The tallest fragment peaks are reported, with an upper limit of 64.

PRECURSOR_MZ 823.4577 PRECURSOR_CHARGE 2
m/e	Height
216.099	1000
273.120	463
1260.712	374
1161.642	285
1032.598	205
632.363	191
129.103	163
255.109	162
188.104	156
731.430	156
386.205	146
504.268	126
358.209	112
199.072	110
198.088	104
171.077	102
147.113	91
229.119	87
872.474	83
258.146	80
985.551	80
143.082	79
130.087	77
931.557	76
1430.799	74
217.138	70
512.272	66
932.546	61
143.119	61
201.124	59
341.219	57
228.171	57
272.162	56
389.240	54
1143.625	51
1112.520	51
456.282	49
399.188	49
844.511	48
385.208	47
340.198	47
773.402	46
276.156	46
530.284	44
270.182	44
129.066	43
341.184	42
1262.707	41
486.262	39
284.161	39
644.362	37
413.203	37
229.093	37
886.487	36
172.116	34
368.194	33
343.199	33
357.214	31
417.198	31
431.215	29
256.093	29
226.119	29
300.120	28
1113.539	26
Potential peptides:
  NTGIVETSIVKDIEK 0.99
Elemental formula: C71H124N18O26; Error: +4.5 ppm; Matched intensity: 77%; Backbone bonds with an ion: 13 of 14; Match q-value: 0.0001; From protein: Flagellin (HMPREF9195_00385, A0AA87NND2); Position in protein: 15-29; Measured neutral mass: 1644.901 Da; Residues whose order the peaks leave open: N1-T2
Peak assignments: 147.113 y1 | 276.156 y2 | 389.240 y3 | 504.268 y4 | 632.363 y5 | 731.430 y6 | 844.511 y7 | 931.557 y8 | 1032.598 y9 | 1161.642 y10 | 1260.712 y11 | 216.099 b2 | 273.120 b3 | 386.205 b4 | 129.103 y1-H2O | 130.087 y1-NH3 | 258.146 y2-H2O | 486.262 y4-H2O | 1143.625 y10-H2O | 198.088 b2-H2O | 199.072 b2-NH3 | 255.109 b3-H2O | 256.093 b3-NH3 | 368.194 b4-H2O | 188.104 a2 | 358.209 a4 | 201.124 int. SI | 228.171 int. VK | 229.119 int. VE | 270.182 int. GIV | 272.162 int. TGI | 343.199 int. VKD | 357.214 int. KDI | 417.198 int. VETS | 431.215 int. ETSI | 456.282 int. IVKD

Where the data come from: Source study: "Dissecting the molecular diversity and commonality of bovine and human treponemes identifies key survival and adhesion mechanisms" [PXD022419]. Experimental condition: organism: Treponema sp. T19; material: cell pellet. For digestion, trypsin was used. The measurements were made on Q Exactive.